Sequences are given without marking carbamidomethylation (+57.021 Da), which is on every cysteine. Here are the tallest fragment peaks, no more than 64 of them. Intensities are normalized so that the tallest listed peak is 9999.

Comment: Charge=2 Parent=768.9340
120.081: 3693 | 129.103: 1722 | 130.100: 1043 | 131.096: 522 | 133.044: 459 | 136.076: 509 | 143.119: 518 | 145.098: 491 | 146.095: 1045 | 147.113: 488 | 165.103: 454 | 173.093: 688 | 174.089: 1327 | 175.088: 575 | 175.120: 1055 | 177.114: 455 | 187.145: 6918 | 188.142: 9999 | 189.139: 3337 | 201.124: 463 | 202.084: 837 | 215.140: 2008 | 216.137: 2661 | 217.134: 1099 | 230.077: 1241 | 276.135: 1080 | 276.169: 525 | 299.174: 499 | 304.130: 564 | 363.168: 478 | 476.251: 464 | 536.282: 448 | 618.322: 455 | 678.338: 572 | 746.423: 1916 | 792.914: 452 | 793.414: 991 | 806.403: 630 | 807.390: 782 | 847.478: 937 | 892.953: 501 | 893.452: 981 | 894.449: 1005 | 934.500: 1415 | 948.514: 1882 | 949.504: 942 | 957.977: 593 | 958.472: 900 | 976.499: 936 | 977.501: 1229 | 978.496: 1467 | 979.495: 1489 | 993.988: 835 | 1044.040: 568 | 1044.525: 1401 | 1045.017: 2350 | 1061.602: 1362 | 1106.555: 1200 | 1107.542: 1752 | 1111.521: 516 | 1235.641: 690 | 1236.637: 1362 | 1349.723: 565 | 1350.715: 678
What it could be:
1. LSFQLTTPLGNAFK (90%)
PTMs: none
Chemical formula: C72H113N17O20
Precursor mass error: +12.1 ppm
Bonds covered: 6 of 13
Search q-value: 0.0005
Residues the ladder does not order: L1-S2, F3-Q4, P8-L9, G10-F13
Ion assignments:
F immonium: 120.081
y(7): 746.423
y(9): 948.514
y(1)-H2O: 129.103
y(10): 1061.602
y(2)-H2O: 276.169
y(1): 147.113
b(4): 476.251
b(2): 201.124
y(5): 536.282

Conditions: This sample is of Arabidopsis thaliana origin. The sample: strain: Col-0; genotype: wild type; treatment: 15N metabolic labelling. Proteins were digested with trypsin. Fragmentation was carried out by HCD, with Orbitrap Exploris 240 as the instrument.